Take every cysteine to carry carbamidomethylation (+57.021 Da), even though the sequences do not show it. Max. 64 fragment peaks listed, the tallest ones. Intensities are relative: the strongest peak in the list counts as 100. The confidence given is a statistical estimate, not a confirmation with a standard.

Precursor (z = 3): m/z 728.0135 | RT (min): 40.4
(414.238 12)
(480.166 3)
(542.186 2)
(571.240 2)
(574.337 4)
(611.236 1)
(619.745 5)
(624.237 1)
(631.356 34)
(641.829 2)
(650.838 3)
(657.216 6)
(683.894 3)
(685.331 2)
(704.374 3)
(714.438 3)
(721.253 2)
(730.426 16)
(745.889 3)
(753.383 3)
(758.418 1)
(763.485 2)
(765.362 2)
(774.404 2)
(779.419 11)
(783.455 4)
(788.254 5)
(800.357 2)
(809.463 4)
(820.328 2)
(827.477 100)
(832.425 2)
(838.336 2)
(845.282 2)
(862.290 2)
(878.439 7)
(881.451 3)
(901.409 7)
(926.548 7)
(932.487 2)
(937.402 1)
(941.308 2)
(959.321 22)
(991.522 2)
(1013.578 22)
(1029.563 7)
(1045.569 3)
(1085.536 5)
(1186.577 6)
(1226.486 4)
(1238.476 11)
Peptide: GM[Oxidation]DVVDMGNPLSVPVGGATLGR, carrying an aluminium ion in place of three protons (+23.958 Da) at an undetermined site [90%]
Source protein: ATP synthase subunit beta, chloroplastic (atpB, P19366); Position in protein: 88-109
Peak identities: y9(2+) (414.238) | b5 (542.186) | y6 (574.337) | y7 (631.356) | b6 (657.216) | y8 (730.426) | b7 (788.254) | y9-H2O (809.463) | y9 (827.477) | b8 (845.282) | y10 (926.548) | b9-H2O (941.308) | b9 (959.321) | y11 (1013.578) | b12-H2O (1238.476)

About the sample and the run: The sample was prepared from Arabidopsis thaliana. Digestion: trypsin. Mass spectrometer: Q Exactive.